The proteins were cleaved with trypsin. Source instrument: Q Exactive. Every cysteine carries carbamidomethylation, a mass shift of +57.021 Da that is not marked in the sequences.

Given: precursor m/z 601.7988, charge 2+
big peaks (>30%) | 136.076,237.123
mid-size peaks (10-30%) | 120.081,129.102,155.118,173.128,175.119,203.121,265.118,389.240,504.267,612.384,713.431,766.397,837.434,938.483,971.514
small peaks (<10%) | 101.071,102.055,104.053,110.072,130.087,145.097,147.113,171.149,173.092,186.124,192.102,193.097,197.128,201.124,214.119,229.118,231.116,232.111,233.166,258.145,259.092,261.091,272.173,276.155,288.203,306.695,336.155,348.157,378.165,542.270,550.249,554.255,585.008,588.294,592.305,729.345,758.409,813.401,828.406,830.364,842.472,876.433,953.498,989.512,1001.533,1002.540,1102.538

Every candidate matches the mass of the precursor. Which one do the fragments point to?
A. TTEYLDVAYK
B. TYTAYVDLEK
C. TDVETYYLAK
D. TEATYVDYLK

TYTAYVDLEK, option B. The number of matched b and y ions is 1 for A, 8 for B, 2 for C and 1 for D.

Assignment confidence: very high
Matched peaks:
m/z 102.055: immonium E
m/z 129.102: y1-H2O
m/z 130.087: y1-NH3
m/z 136.076: immonium Y
m/z 145.097: internal-TA-CO
m/z 147.113: y1
m/z 173.092: internal-TA
m/z 201.124: internal-DL-CO
m/z 229.118: internal-DL
m/z 237.123: a2
m/z 258.145: y2-H2O
m/z 265.118: b2
m/z 276.155: y2
m/z 336.155: internal-YTA
m/z 348.157: b3-H2O
m/z 378.165: internal-YVD
m/z 389.240: y3
m/z 504.267: y4
m/z 542.270: y9-H2O^2
m/z 766.397: y6
m/z 837.434: y7
m/z 938.483: y8
Probably co-isolated: VMEETPNILR (2+), giving y1 175.119, b2 231.116, y2 288.203, y5 612.384, y6 713.431, y7 842.472, y8 971.514